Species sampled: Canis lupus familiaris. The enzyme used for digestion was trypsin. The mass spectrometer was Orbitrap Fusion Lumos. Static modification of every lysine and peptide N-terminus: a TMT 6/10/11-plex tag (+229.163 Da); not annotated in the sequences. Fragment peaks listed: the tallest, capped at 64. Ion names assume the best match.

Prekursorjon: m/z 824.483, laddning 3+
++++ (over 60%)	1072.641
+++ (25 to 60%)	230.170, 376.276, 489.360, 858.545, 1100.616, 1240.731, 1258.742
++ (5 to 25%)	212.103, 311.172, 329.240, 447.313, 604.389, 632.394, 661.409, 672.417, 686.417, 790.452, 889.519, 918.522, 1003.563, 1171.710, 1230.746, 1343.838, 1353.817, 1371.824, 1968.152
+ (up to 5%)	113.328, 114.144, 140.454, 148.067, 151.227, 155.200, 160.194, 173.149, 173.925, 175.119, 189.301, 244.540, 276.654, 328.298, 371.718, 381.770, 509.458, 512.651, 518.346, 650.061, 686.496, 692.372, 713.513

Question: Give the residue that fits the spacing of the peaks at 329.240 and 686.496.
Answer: Subtraction gives 357.256, which matches the residue mass of lysine (K) with a TMT 6/10/11-plex tag (357.258).

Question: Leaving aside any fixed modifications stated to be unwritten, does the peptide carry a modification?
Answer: Nope.

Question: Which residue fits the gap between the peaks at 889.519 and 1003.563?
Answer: A residue mass of 114.043, that of asparagine (N), matches the observed gap of 114.044.

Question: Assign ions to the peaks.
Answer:
m/z 212.103: internal-PN
m/z 230.170: tag ion
m/z 311.172: internal-PNV
m/z 329.240: b(1)
m/z 376.276: y(1)
m/z 489.360: y(2)
m/z 604.389: y(3)
m/z 661.409: y(4)
m/z 686.417: b(9)++
m/z 686.496: b(2)
m/z 790.452: y(5)
m/z 858.545: b(4)
m/z 889.519: y(6)
m/z 1003.563: y(7)
m/z 1072.641: b(6)
m/z 1100.616: y(8)
m/z 1171.710: b(7)
m/z 1230.746: a(8)
m/z 1240.731: b(8)-H2O
m/z 1258.742: b(8)
m/z 1343.838: a(9)
m/z 1353.817: b(9)-H2O
m/z 1371.824: b(9)

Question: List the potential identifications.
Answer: VKGDVDVSLPNVEGDLK (almost certain)